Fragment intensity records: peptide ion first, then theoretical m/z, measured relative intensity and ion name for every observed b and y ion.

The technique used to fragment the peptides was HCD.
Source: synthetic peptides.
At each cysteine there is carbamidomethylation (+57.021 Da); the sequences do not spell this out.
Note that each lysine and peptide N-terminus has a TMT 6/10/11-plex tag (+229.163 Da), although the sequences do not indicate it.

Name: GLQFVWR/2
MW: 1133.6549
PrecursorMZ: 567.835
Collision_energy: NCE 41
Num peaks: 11
175.119 61 y1
287.192 15 b1
361.198 13 y2
400.276 25 b2
460.267 6 y3
528.334 100 b3
607.335 8 y4
675.403 76 b4
735.394 7 y5
774.471 24 b5
848.478 4 y6

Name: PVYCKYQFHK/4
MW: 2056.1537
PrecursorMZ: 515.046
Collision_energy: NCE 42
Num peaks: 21
257.171 45 y2(2+)
327.223 2 b1
330.705 5 y3(2+)
376.276 100 y1
426.291 70 b2
476.266 1 y5(2+)
513.335 63 y2
544.630 1 y8(3+)
553.825 90 b5(2+)
589.355 26 b3
635.357 29 b6(2+)
654.895 4 y6(2+)
660.403 24 y3
699.386 28 b7(2+)
734.910 4 y7(2+)
749.385 5 b4
772.920 4 b8(2+)
788.462 3 y4
816.442 5 y8(2+)
865.976 2 y9(2+)
951.525 4 y5

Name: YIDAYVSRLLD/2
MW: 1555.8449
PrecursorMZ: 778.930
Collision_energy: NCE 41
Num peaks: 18
247.129 6 y2
393.234 47 b1
506.318 18 b2
516.314 9 y4
599.327 33 b8(2+)
603.346 8 y5
621.345 90 b3
655.869 9 b9(2+)
692.382 82 b4
702.414 6 y6
712.411 6 b10(2+)
855.445 96 b5
865.478 9 y7
936.515 100 y8
954.513 34 b6
1041.545 13 b7
1051.542 20 y9
1164.626 19 y10

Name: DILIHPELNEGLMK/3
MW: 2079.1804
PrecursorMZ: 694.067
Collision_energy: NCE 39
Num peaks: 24
345.197 13 b1
376.276 28 y1
411.258 27 b5(2+)
458.281 27 b2
459.784 4 b6(2+)
507.316 34 y2
524.305 28 b7(2+)
571.365 86 b3
580.847 6 b8(2+)
620.400 10 y3
630.347 6 y9(2+)
637.869 6 b9(2+)
677.422 40 y4
684.449 100 b4
698.876 1 y10(2+)
702.390 3 b10(2+)
730.901 6 b11(2+)
787.443 2 b12(2+)
806.464 14 y5
821.508 26 b5
920.507 20 y6
1033.591 11 y7
1162.634 4 y8
1259.687 8 y9

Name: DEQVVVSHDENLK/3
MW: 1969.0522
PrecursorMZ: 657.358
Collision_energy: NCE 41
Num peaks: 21
345.197 13 b1
376.276 45 y1
474.240 23 b2
489.360 21 y2
492.769 9 y6(2+)
536.285 2 y7(2+)
562.301 1 b8(2+)
602.298 100 b3
603.403 20 y3
619.814 7 b9(2+)
684.336 3 b10(2+)
701.367 93 b4
732.445 22 y4
741.357 2 b11(2+)
800.435 52 b5
847.472 26 y5
899.504 16 b6
984.531 5 y6
986.536 8 b7
1071.563 6 y7
1170.632 2 y8

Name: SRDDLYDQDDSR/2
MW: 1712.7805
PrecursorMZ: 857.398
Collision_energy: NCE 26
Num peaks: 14
175.119 6 y1
262.151 100 y2
377.178 36 y3
473.303 3 b2
588.330 15 b3
620.263 55 y5
703.357 27 b4
735.290 5 y6
1011.438 27 y8
1094.532 57 b7
1126.465 15 y9
1241.492 6 y10
1337.617 33 b9
1452.644 72 b10

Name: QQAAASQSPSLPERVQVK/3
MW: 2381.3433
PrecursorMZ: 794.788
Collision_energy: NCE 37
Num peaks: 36
358.229 100 b1
376.276 61 y1
429.790 49 y5(2+)
475.344 25 y2
486.287 62 b2
494.311 2 y6(2+)
542.837 31 y7(2+)
557.324 53 b3
599.379 7 y8(2+)
603.403 23 y3
628.362 55 b4
642.896 2 y9(2+)
691.422 36 y10(2+)
699.399 49 b5
702.471 24 y4
734.938 18 y11(2+)
786.431 27 b6
798.967 11 y12(2+)
840.947 10 b14(2+)
842.483 25 y13(2+)
858.572 6 y5
878.002 28 y14(2+)
890.481 3 b15(2+)
913.520 35 y15(2+)
914.489 25 b7
949.039 33 y16(2+)
954.510 12 b16(2+)
1001.521 30 b8
1004.045 10 b17(2+)
1013.068 39 y17(2+)
1084.668 19 y7
1185.606 6 b10
1197.752 3 y8
1298.690 7 b11
1381.836 13 y10
1468.869 4 y11

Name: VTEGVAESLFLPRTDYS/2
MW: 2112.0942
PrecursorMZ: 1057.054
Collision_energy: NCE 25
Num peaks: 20
329.239 27 b1
430.286 7 b2
559.329 20 b3
616.350 6 b4
715.419 14 b5
738.342 32 y6
786.456 8 b6
814.964 5 b13(2+)
851.426 13 y7
865.488 8 b14(2+)
915.498 20 b7
923.001 100 b15(2+)
998.494 7 y8
1004.533 19 b16(2+)
1115.615 7 b9
1198.610 12 y10
1262.683 10 b10
1327.653 5 y11
1375.767 13 b11
1554.780 4 y14

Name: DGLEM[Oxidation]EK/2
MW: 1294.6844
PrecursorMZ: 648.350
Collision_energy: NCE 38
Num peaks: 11
345.197 100 b1
376.276 78 y1
402.219 42 b2
505.318 39 y2
515.303 55 b3
644.345 89 b4
652.354 10 y3
781.396 6 y4
791.381 3 b5
920.423 6 b6
951.502 11 y6

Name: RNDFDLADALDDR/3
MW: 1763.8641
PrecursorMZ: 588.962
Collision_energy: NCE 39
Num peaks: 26
175.119 39 y1
193.639 2 b1(2+)
250.661 4 b2(2+)
290.146 68 y2
308.174 68 b3(2+)
381.708 5 b4(2+)
386.271 1 b1
405.173 5 y3
439.222 100 b5(2+)
495.764 10 b6(2+)
518.257 4 y4
531.282 8 b7(2+)
588.796 51 b8(2+)
589.294 69 y5
615.341 4 b3
624.315 12 b9(2+)
680.857 1 b10(2+)
704.321 11 y6
738.370 9 b11(2+)
775.358 9 y7
795.883 2 b12(2+)
877.437 5 b5
888.442 9 y8
1003.469 2 y9
1150.537 3 y10
1176.585 2 b8

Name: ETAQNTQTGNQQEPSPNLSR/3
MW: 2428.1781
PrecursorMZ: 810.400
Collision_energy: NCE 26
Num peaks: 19
175.119 5 y1
262.151 15 y2
375.235 7 y3
385.711 10 y7(2+)
531.298 6 b3
586.331 26 y5
659.356 16 b4
714.347 10 y13(2+)
770.416 100 y7
773.399 14 b5
874.447 13 b6
899.458 26 y8
1002.505 24 b7
1027.517 15 y9
1103.553 13 b8
1155.575 7 y10
1274.617 6 b10
1326.640 5 y12
1427.687 7 y13

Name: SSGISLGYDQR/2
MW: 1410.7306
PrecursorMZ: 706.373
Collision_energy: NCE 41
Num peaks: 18
175.119 28 y1
303.178 100 y2
317.202 9 b1
404.234 8 b2
418.204 2 y3
461.256 23 b3
574.340 17 b4
638.289 3 y5
661.372 26 b5
751.373 2 y6
774.456 5 b6
831.477 15 b7
838.405 4 y7
951.489 1 y8
994.541 2 b8
1008.511 3 y9
1095.543 3 y10
1109.568 7 b9

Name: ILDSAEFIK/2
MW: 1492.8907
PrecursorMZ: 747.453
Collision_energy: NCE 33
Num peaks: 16
343.254 100 b1
376.276 89 y1
456.338 39 b2
489.360 26 y2
571.365 97 b3
636.428 26 y3
658.397 13 b4
729.434 13 b5
765.471 11 y4
836.508 8 y5
858.477 18 b6
923.540 37 y6
1005.545 16 b7
1038.567 16 y7
1118.630 11 b8
1151.651 21 y8